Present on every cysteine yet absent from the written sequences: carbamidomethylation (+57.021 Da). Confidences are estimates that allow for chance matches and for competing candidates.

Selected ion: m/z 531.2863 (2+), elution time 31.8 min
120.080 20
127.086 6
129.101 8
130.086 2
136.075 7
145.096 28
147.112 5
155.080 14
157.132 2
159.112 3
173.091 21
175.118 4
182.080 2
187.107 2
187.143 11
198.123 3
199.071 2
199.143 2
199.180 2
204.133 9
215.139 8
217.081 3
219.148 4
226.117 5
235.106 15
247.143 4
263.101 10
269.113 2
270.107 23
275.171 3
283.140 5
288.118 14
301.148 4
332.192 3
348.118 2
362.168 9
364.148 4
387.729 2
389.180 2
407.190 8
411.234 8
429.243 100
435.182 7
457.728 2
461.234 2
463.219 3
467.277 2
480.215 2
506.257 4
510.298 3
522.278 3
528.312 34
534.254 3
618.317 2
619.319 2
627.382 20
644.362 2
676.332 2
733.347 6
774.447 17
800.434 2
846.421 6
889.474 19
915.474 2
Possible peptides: {"ATDFVVPGAGK": "99%"}
Modifications: none
Elemental formula: C48H76N12O15
Theoretical neutral mass: 1060.5553 Da
Mass error: +2.6 ppm
Cleavages seen: 9 of 10
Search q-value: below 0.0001
Protein's organism: Caenorhabditis elegans
What each peak is:
Imm-F: 120.080
y1-H2O: 129.101
y1-NH3: 130.086
a2: 145.096
y1: 147.112
b2-H2O: 155.080
b2: 173.091
y2-NH3: 187.107
int TD-H2O: 199.071
int VV: 199.143
y2: 204.133
int TD: 217.081
int FV-CO: 219.148
int PGA: 226.117
int DF-CO: 235.106
int FV: 247.143
int DF: 263.101
b3-H2O: 270.107
y3: 275.171
int PGAG: 283.140
b3: 288.118
y4: 332.192
int DFV: 362.168
int TDF: 364.148
y8²⁺: 387.729
a4: 407.190
y5: 429.243
b4: 435.182
int DFVV: 461.234
int TDFV: 463.219
a5: 506.257
precursor-H2O²⁺: 522.278
y6: 528.312
b5: 534.254
y7: 627.382
y8: 774.447
y9: 889.474

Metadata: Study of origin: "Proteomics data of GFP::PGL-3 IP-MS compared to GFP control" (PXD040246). Organism: Caenorhabditis elegans. Immunoprecipitation-mass spectrometry was used to identify protein components of PGL granules in heat-stressed Caenorhabditis elegans embryos. GFP::PGL-3 was pulled down with GFP-Trap beads from extracts of embryos grown at 26 °C and compared with a GFP-only control pull-down. Sample details: material: embryos; treatment: heat stress (26 °C); extract: GFP-Trap immunoprecipitation. Proteins were cut into peptides with trypsin. Fragmentation by HCD; spectra measured on Orbitrap Exploris 480.